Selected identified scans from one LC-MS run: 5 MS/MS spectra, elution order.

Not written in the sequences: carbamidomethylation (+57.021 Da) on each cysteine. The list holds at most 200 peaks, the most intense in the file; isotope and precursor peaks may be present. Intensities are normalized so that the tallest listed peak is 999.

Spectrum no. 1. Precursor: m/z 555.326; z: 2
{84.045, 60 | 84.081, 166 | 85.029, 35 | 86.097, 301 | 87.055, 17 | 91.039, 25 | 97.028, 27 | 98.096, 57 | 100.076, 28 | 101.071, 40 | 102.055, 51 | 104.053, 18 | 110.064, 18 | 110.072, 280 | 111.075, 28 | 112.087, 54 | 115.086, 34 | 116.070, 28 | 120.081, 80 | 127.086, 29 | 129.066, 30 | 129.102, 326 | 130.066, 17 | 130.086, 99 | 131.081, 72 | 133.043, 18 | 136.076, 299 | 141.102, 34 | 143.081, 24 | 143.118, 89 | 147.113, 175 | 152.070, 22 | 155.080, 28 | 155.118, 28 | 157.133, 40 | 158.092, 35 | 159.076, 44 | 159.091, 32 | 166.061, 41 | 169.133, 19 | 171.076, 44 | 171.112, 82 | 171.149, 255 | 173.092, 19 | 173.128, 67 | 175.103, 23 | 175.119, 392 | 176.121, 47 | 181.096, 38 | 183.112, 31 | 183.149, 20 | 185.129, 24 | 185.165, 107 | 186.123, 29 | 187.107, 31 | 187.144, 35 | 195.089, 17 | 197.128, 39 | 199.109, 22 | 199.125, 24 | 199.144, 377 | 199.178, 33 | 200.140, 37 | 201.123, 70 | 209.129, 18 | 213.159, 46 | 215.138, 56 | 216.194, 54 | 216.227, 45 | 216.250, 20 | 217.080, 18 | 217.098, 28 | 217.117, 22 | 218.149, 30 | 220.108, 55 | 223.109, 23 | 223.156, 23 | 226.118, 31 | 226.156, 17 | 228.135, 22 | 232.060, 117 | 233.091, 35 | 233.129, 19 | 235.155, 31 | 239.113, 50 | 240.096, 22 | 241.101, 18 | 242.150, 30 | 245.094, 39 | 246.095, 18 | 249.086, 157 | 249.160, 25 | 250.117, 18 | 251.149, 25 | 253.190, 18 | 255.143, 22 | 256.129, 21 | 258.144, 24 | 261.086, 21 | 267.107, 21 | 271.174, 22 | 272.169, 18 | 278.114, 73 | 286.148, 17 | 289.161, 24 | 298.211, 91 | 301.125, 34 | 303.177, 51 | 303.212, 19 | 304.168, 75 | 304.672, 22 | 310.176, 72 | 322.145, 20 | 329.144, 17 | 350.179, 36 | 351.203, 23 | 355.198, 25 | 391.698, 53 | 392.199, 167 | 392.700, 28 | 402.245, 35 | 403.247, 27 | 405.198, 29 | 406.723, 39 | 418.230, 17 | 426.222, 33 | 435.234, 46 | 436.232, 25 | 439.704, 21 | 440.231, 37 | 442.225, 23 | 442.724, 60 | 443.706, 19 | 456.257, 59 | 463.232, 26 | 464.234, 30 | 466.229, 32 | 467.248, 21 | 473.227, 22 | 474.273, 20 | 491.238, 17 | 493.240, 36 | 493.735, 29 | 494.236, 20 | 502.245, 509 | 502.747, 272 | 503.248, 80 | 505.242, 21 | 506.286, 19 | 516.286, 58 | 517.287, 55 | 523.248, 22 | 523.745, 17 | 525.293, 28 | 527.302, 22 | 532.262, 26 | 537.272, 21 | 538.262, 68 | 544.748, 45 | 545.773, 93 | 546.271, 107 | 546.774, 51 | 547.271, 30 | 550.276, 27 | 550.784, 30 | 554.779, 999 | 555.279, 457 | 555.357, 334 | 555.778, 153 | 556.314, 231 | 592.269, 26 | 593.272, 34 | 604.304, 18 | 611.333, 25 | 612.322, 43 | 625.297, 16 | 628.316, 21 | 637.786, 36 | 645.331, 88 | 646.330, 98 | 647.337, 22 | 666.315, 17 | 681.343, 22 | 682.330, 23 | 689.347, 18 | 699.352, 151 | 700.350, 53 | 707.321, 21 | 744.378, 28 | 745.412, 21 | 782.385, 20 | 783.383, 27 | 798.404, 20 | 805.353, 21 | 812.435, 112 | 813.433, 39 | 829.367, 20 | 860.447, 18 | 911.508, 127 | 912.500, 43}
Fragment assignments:
imm L/I: 86.10
imm N: 87.06
imm H: 110.07
imm H M+1: 111.08
imm R-NH3: 112.09
y1-NH3: 158.09
a2: 171.15
y1: 175.12
y1 M+1: 176.12
b2: 199.14
y2: 289.16
b3: 298.21
y6^2+: 350.18
b8-H2O^2+: 402.25
y7^2+: 406.72
y3: 426.22
y8^2+: 456.26
y4: 525.29
y5: 612.32
y6-H2O: 681.34
y6-NH3: 682.33
y6: 699.35
y6 M+1: 700.35
y7: 812.44
y7 M+1: 813.43
y8: 911.51
Peptide call: VVVLSSVHNR, 99%
PTMs: none; Explained intensity: 22%; Observed mass: 1108.637 Da; Order taken from the database: none

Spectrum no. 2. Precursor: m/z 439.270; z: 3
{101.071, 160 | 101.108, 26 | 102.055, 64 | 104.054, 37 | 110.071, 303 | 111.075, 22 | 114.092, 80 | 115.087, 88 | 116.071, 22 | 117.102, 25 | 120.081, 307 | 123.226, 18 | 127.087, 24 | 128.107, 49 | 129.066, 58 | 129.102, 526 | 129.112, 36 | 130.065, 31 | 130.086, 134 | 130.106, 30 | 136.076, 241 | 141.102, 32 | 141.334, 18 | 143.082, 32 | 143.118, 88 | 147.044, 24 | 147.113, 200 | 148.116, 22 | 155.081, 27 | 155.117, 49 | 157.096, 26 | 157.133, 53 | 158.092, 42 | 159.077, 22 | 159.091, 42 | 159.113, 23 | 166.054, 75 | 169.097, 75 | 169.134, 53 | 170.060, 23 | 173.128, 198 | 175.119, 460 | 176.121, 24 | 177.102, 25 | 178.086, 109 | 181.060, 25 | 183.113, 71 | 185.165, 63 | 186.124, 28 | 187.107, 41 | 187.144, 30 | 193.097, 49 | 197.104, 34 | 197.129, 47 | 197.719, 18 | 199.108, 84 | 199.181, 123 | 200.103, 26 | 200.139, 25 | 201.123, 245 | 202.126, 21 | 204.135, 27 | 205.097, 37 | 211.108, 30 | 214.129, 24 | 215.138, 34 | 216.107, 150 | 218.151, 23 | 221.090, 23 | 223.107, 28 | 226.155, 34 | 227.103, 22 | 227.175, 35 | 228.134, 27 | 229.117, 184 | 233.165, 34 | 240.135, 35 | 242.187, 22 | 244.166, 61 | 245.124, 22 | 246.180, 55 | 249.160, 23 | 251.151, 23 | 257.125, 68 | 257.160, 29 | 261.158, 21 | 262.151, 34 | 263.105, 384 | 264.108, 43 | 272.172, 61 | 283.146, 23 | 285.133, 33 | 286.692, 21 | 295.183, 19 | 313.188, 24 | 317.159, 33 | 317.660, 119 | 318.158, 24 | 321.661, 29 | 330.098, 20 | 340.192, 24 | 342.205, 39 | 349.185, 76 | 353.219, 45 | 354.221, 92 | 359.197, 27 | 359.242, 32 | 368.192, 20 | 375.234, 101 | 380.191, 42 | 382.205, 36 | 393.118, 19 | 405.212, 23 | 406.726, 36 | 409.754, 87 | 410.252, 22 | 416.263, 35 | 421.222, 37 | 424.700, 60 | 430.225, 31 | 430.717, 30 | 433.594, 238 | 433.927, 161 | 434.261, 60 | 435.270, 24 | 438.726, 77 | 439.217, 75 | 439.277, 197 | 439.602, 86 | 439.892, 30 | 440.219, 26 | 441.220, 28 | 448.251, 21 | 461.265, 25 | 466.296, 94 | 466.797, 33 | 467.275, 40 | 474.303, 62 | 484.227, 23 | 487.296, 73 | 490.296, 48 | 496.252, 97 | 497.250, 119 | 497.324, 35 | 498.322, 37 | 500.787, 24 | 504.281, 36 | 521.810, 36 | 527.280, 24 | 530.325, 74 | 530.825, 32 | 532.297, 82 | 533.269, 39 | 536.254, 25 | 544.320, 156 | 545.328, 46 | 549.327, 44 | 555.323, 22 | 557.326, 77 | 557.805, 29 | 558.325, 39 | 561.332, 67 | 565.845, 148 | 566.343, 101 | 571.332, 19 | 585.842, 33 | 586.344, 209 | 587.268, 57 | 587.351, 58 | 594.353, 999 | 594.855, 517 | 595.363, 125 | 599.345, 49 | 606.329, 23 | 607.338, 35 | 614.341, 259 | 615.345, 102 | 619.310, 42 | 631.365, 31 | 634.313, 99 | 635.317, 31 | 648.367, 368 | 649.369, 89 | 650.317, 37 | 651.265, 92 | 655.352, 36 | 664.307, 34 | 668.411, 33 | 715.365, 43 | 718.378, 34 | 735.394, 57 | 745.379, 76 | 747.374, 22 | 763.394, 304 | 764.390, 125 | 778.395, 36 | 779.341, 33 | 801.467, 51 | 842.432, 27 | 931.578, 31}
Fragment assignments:
imm Q: 101.07
a1: 101.11
b3-H2O^2+: 120.08
imm R: 129.11
y1-NH3: 158.09
b2-NH3: 169.10
y1: 175.12
y1 M+1: 176.12
b2: 186.12
b3-NH3: 240.14
int GAQ: 257.13
b3: 257.16
int AQL: 313.19
b4-NH3: 368.19
b8-H2O^2+: 375.23
y7^2+: 409.75
y7^2+ M+1: 410.25
precursor-NH3^3+: 433.59
precursor-NH3^3+ M+1: 433.93
precursor-NH3^3+ M+2: 434.26
y3-NH3: 461.27
y8^2+: 466.30
y8^2+ M+1: 466.80
y9-NH3^2+: 521.81
y9^2+: 530.33
y9^2+ M+1: 530.83
y4-NH3: 532.30
y4: 549.33
b6: 555.32
y10-NH3^2+: 557.33
y10^2+: 565.85
y10^2+ M+1: 566.34
y11-NH3^2+: 585.84
y11^2+: 594.35
y11^2+ M+1: 594.86
y5-NH3: 631.37
b7: 668.41
y7-NH3: 801.47
y8: 931.58
Peptide call: KGAQLGLVAFRR, 99%
PTMs: none; Explained intensity: 30%; Protein match: Mitochondrial chaperone BCS1 (Bcs1l, Q9CZP5); Protein's organism: Mus musculus; Observed mass: 1314.788 Da; Order taken from the database: A9-R11

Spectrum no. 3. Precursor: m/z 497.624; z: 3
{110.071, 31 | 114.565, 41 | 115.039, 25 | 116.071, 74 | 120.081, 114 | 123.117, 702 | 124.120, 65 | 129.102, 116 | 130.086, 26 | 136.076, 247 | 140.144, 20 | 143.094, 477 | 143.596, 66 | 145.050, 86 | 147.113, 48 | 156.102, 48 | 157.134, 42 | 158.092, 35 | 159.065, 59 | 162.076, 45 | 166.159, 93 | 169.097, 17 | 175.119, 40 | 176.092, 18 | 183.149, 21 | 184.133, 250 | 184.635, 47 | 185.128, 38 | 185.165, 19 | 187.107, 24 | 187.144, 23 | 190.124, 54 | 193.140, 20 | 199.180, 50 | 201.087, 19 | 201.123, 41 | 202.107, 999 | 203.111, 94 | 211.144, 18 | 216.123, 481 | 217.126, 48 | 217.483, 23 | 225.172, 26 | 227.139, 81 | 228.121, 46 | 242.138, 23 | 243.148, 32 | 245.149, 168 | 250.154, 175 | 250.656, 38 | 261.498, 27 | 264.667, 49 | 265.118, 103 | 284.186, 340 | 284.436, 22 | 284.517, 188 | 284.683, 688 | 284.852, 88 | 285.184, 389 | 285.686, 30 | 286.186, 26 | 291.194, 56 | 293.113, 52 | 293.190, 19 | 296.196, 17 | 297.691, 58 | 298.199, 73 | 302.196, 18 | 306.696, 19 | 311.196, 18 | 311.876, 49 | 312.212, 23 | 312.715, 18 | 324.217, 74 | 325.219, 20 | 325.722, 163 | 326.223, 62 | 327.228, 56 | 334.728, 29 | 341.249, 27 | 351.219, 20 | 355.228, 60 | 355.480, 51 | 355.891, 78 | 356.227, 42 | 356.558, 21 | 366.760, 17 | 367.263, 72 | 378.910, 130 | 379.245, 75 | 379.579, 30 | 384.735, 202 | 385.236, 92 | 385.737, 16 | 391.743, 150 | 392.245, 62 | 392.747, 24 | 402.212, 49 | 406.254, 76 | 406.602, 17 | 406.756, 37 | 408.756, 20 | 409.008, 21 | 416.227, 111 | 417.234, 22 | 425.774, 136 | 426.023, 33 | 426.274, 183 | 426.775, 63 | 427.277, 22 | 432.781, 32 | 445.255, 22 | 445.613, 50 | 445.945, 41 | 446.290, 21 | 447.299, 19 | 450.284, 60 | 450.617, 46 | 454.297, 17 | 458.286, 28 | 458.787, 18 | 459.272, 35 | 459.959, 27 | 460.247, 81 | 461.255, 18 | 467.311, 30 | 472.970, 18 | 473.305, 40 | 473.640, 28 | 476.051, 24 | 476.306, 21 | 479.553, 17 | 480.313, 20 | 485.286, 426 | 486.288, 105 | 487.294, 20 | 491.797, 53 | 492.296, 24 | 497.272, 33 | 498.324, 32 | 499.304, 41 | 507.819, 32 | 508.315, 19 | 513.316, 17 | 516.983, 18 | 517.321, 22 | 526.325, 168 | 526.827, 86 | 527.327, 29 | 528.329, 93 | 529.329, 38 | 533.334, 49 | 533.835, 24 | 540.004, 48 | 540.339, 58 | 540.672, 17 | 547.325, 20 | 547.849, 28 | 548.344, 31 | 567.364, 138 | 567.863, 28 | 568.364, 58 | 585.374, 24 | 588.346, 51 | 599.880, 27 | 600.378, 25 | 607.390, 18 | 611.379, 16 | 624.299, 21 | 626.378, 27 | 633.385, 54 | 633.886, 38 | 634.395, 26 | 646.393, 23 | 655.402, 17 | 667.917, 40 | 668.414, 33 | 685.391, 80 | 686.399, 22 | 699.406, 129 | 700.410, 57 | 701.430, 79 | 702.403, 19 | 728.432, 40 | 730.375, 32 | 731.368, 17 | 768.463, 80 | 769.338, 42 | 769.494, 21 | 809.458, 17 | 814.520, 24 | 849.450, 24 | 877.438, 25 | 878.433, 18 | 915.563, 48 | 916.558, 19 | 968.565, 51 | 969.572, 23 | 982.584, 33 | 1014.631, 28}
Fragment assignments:
imm Y: 136.08
y1-NH3: 158.09
y1: 175.12
a2: 265.12
b2: 293.11
y6^2+: 351.22
y8^2+: 458.29
y8^2+ M+1: 458.79
y4: 460.25
y4 M+1: 461.26
y9-NH3^2+: 499.30
y9^2+: 507.82
y5: 588.35
y11^2+: 599.88
y11^2+ M+1: 600.38
y12-H2O^2+: 655.40
y6: 701.43
y7: 814.52
y8: 915.56
y9: 1014.63
Peptide call: YEAIVTILKPSTR, 90%
PTMs: none; Explained intensity: 7%; Protein match: tRNA (adenine(58)-N(1))-methyltransferase non-catalytic subunit TRM6 (Trmt6, Q8CE96); Protein's organism: Mus musculus; Observed mass: 1489.850 Da; Order taken from the database: Y1-E2, A3-I4, P10-T12

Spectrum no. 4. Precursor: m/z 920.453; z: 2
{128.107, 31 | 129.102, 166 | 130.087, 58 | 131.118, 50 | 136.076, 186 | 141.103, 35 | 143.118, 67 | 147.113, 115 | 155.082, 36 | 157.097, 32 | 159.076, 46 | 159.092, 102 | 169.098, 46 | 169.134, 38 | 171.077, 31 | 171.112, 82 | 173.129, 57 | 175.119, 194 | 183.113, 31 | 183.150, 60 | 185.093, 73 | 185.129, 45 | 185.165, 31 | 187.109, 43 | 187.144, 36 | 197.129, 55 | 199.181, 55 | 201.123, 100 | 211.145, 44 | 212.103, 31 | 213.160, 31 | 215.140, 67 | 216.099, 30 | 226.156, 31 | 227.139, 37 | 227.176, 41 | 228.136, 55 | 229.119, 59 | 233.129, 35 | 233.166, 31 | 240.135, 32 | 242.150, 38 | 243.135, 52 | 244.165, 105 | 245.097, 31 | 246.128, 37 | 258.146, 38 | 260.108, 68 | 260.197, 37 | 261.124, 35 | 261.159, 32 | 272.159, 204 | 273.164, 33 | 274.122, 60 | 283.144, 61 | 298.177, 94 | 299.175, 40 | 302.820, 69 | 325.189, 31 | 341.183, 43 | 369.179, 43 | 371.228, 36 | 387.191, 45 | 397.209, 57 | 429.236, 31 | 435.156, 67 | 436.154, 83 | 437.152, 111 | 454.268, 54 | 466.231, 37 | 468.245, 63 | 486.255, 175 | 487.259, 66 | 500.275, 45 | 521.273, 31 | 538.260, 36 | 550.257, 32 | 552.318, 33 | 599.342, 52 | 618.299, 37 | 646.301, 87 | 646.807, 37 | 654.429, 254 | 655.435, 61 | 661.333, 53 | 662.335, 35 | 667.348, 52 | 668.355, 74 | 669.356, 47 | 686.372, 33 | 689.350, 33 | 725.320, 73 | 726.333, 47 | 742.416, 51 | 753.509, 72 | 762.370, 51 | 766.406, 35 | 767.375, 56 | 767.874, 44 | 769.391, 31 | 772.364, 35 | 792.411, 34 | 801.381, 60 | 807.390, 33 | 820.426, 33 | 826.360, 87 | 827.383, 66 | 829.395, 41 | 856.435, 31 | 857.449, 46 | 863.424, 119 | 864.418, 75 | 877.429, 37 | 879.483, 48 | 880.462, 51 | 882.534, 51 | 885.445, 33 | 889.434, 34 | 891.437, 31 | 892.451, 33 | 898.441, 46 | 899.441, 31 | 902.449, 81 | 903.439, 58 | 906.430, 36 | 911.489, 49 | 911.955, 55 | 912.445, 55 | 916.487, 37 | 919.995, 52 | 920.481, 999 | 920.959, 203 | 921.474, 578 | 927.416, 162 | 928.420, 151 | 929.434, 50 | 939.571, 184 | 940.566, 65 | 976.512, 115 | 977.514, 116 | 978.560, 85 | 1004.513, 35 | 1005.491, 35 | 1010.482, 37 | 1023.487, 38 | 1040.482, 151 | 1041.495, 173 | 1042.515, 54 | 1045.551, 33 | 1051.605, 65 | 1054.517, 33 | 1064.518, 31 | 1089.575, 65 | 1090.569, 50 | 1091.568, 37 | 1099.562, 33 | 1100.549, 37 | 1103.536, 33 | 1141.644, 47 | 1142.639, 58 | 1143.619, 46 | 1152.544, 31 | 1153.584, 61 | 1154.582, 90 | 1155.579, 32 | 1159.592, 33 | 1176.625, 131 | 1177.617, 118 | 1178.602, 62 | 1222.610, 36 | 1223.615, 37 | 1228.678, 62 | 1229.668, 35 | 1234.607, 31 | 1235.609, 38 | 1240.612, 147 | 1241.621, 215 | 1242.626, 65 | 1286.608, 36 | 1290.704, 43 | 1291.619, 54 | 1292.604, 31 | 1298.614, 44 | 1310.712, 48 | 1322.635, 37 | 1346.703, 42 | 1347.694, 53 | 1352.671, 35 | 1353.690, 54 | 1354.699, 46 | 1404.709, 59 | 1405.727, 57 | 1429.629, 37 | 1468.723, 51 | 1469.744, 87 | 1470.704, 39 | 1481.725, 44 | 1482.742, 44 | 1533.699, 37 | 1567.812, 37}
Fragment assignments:
imm Y: 136.08
y1: 175.12
b2: 260.11
y4: 552.32
y5: 667.35
y6: 766.41
y7: 879.48
precursor-NH3^2+: 911.96
y8: 978.56
y11: 1352.67
y12: 1481.73
Peptide call: VCVEDCVVLVDYTIR, 90%
PTMs: only the fixed ones; Explained intensity: 6%; Protein match: Receptor-type tyrosine-protein phosphatase epsilon (Ptpre, P49446); Protein's organism: Mus musculus; Observed mass: 1838.891 Da; Order taken from the database: V1-C2, D5-V7, Y12-I14

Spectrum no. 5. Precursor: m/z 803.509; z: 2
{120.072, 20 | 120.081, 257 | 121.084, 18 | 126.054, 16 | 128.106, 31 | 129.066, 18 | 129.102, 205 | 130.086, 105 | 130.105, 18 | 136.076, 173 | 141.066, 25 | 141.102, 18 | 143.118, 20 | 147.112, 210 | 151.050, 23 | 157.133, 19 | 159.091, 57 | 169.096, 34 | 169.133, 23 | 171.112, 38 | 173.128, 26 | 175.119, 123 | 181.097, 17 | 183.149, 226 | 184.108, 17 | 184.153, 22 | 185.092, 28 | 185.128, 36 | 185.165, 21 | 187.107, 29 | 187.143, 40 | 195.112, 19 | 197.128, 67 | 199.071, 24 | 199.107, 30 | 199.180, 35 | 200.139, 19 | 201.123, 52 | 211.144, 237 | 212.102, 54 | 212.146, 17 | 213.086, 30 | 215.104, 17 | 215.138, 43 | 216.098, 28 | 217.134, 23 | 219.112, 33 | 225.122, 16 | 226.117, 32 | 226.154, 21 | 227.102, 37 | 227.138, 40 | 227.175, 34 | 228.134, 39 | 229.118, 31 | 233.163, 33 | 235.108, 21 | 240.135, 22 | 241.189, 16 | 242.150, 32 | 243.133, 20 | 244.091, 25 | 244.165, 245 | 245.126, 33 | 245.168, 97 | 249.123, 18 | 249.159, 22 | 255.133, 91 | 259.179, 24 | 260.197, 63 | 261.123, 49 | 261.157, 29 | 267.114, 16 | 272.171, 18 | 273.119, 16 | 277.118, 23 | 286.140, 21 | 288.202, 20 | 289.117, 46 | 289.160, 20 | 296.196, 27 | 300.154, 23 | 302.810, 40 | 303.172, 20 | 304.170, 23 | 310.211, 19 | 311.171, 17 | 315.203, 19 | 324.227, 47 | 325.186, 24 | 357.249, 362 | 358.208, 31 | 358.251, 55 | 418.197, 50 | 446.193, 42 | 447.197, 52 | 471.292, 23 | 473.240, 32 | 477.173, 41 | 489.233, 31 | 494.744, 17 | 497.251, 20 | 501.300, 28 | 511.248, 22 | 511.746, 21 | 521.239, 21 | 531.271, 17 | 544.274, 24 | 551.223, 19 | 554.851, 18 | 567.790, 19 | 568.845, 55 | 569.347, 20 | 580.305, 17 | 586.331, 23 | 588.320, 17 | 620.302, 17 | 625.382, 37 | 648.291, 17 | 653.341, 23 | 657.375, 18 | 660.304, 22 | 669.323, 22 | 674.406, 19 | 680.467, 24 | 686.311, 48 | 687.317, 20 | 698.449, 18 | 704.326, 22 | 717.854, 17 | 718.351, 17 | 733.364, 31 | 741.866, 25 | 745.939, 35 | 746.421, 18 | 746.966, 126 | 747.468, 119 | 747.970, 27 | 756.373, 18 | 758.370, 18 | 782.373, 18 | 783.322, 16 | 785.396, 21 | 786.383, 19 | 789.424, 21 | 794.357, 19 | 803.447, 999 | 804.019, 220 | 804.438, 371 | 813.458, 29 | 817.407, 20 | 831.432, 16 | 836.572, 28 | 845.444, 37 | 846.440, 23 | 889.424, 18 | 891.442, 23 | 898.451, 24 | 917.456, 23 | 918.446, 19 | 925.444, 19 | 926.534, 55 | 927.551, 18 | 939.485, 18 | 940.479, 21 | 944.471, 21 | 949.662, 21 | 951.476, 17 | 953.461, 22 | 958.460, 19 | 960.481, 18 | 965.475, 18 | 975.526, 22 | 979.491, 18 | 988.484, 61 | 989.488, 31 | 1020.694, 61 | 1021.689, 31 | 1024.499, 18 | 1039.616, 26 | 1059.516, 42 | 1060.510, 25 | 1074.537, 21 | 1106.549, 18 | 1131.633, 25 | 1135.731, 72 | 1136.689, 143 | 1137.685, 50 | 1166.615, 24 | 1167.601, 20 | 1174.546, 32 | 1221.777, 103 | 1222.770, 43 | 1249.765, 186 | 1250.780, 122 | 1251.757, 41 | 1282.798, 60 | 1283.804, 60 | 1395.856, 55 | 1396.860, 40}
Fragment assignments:
imm F: 120.08
imm F M+1: 121.08
y1-H2O: 129.10
y1-NH3: 130.09
y1-H2O M+1: 130.11
y1: 147.11
int AI-CO: 157.13
a2: 183.15
a2 M+1: 184.15
int AI: 185.13
int LI-CO: 199.18
b2: 211.14
b2 M+1: 212.15
int LI: 227.18
int LF-CO: 233.16
y2: 260.20
int LF: 261.16
int DAI: 300.15
b3: 324.23
y3: 357.25
y3 M+1: 358.25
b4: 471.29
int PLFD: 473.24
int PLFDA: 544.27
b10^2+: 568.85
b10^2+ M+1: 569.35
b5: 586.33
b11^2+: 625.38
y6: 680.47
y12^2+: 698.45
y13^2+: 746.97
y13^2+ M+1: 747.47
y13^2+ M+2: 747.97
y7: 836.57
b8: 926.53
y8: 949.66
y9: 1020.69
y9 M+1: 1021.69
y10: 1135.73
b10: 1136.69
b10 M+1: 1137.69
a11: 1221.78
b11: 1249.77
y11: 1282.80
y11 M+1: 1283.80
y12: 1395.86
y12 M+1: 1396.86
Peptide call: LPLFDAIRPLIPLK, 99%
PTMs: none; Explained intensity: 37%; Protein match: Harmonin (Ush1c, Q9ES64); Protein's organism: Mus musculus; Observed mass: 1605.003 Da; Order taken from the database: P9-L10

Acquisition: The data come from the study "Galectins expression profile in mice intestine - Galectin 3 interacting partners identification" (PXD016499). The sample was taken from Mus musculus. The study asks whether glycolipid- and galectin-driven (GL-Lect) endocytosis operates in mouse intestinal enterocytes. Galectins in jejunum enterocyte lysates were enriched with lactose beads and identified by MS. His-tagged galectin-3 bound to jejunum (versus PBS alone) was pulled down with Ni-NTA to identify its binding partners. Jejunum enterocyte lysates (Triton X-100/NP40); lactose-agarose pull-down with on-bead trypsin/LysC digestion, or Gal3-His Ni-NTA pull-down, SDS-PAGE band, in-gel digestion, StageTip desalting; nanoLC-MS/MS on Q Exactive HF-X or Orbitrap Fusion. Cleavage enzyme: trypsin. For these spectra the fragmentation method was HCD.